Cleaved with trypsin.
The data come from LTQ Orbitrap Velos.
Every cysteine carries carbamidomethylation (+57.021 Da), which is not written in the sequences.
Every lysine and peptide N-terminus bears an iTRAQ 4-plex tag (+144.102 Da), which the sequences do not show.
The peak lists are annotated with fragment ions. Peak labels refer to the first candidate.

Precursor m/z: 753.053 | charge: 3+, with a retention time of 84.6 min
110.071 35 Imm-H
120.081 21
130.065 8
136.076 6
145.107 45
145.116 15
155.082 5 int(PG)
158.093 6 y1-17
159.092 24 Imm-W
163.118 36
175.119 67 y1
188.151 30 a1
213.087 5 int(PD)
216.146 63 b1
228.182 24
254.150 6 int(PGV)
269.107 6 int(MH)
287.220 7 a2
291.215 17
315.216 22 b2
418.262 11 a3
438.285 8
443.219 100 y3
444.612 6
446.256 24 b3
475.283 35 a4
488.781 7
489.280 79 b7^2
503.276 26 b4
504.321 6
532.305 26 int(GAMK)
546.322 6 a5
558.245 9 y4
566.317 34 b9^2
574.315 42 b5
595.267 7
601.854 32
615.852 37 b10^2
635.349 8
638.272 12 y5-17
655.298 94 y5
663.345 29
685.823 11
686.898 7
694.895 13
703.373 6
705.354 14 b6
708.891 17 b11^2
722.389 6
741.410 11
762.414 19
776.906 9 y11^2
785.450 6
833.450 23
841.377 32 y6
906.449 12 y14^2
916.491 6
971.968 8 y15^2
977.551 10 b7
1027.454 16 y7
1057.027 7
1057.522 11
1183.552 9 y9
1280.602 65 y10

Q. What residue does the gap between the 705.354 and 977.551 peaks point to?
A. Taking the difference yields 272.197, in agreement with lysine (K) with an iTRAQ 4-plex tag, residue mass 272.197.

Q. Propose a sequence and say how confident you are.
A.
* AVMGAMKPGVWWPDMHR: very high, 99%

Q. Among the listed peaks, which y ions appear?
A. y1, y3, y4, y5, y6, y7, y9, y10, y11, y14 and y15.

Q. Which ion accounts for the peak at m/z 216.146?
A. Identity of m/z 216.146: b1 - the first residue (A), charge 1+.

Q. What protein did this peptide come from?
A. Xaa-Pro dipeptidase (PEPD, P12955), residues 315 to 331.

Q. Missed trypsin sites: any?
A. No missed sites.